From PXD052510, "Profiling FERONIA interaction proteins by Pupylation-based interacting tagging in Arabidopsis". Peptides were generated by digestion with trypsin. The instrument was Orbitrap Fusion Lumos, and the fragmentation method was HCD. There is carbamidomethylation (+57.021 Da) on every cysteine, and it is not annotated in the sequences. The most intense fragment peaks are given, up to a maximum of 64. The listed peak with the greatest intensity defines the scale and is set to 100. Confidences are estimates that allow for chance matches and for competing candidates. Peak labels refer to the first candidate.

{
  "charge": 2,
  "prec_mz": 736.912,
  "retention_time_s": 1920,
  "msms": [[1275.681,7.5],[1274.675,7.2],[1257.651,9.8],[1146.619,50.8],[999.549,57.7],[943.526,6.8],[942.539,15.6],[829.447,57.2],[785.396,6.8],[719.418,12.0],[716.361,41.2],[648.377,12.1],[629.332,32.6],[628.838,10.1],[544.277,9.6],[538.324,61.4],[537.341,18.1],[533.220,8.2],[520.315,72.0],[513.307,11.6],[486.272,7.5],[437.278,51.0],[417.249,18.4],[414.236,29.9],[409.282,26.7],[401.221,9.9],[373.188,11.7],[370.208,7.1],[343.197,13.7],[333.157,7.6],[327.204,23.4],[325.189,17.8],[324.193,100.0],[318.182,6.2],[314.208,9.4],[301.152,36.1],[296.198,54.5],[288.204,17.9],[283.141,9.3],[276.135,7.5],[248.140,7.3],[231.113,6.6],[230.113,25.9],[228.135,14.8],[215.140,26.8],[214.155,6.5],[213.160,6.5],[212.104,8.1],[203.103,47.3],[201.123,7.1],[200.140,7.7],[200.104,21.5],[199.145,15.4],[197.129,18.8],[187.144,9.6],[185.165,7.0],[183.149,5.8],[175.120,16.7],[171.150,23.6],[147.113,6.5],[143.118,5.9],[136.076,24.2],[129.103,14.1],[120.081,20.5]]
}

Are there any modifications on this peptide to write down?
None.

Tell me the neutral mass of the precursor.
It is 1471.809 Da, since (m/z − 1.00728) × 2 gives that value.

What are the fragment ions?
y1 +R 175.120 | y2 +I 288.204 | y3 +E 417.249 | y5 +PD 629.332 | y6 +S 716.361 | y7 +L 829.447 | y8 +I 942.539 | y9 +G 999.549 | y10 +F 1146.619 | y11 +Q 1274.675 | b2 +VV 199.145 | b3 +Q 327.204 | y11-NH3 1257.651 | y11-H2O++ 628.838 | a2 171.150 | internal ILS-H2O 296.198 | internal ILS 314.208 | internal FGI 318.182 | internal QFG 333.157 | Imm-F 120.081 | y11 13C 1275.681

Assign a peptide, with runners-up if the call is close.
VVQFGILSPDEIR - confident, 99%

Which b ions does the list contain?
b2 and b3.